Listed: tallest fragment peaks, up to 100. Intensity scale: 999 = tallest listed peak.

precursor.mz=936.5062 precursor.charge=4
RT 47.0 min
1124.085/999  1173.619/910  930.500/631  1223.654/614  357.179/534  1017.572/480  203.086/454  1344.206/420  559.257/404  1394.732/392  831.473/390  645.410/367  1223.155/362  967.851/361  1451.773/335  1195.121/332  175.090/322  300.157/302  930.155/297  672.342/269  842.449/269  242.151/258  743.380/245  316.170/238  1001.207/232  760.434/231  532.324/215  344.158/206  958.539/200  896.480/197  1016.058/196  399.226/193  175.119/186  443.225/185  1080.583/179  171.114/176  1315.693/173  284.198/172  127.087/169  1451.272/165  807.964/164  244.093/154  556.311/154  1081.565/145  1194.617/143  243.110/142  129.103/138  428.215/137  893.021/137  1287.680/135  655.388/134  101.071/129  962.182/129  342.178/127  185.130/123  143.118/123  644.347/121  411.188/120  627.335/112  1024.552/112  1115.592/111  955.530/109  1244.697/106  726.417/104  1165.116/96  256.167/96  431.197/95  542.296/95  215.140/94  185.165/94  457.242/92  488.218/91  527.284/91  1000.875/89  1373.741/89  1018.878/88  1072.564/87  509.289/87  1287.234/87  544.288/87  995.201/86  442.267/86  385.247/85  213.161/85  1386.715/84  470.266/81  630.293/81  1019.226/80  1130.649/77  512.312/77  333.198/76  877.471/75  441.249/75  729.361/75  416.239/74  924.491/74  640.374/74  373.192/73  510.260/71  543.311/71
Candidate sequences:
- AMLQDIAVLTGGQVVSEDMGIKLENISVADLGTAKR, probability 99%
Modifications: none
Elemental formula: C160H276N44O54S2
Error: +8.3 ppm
Intensity explained: 77%
Bonds covered: 26 of 35
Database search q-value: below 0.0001
Source protein: Chaperonin GroEL (groEL, Q72AL6)
Position in protein: 287-322
Precursor neutral mass: 3741.996 Da
Order not fixed by the main ion series: A1-M2, Q4-D5, G12-Q13, G20-I21, K22-L23, S27-V28, G32-K35
What each peak is: 1124.085 y21++ | 1173.619 y22++ | 1223.654 y23++ iso1 | 357.179 internal LQD | 1017.572 y10 | 203.086 b2 | 1344.206 y26++ | 559.257 b5 | 1394.732 y27++ | 831.473 y8 | 645.410 y6 | 1223.155 y23++ | 967.851 y28+++ | 1451.773 y28++ iso1 | 175.090 a2 | 300.157 internal DIA | 930.155 y27+++ | 672.342 b6 | 842.449 b8 | 242.151 internal LQ | 743.380 b7 | 316.170 b3 | 1001.207 y29+++ iso1 | 760.434 y7 | 532.324 y5 | 344.158 internal TGGQ | 958.539 y18++ | 896.480 y26+++ | 1016.058 y19++ | 399.226 internal DIAV | 175.119 y1 | 1080.583 y20++ | 171.114 internal AV | 1315.693 y25++ | 284.198 internal IAV | 1451.272 y28++ | 807.964 y15++ | 244.093 internal QD | 243.110 internal GGQ | 428.215 internal QDIA | 893.021 y17++ | 101.071 imm. Q | 342.178 internal GGQV | 185.130 internal IA | 143.118 internal AV-CO | 644.347 a6 | 1024.552 y30+++ | 1115.592 y21-NH3++ | 955.530 b9 | 1244.697 y12 | 1165.116 y22-NH3++ | 215.140 internal LT | 185.165 internal VL-CO | 488.218 internal MLQD | 1000.875 y29+++ | 1373.741 y13 | 509.289 y10++ | 385.247 internal AVLT | 213.161 internal VL | 470.266 internal LQDI | 1130.649 y11 | 877.471 y25+++ | 416.239 y8++ | 373.192 internal MLQ

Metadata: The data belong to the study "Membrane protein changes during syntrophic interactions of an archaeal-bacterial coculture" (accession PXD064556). Organisms in this study: Nitratidesulfovibrio vulgaris str. Hildenborough and Methanococcus maripaludis S2. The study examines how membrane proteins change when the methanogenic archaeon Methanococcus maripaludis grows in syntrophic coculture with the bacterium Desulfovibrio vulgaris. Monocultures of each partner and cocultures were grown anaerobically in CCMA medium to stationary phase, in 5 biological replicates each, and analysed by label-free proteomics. Cleaved with trypsin. Measured on Orbitrap Exploris 480 (HCD).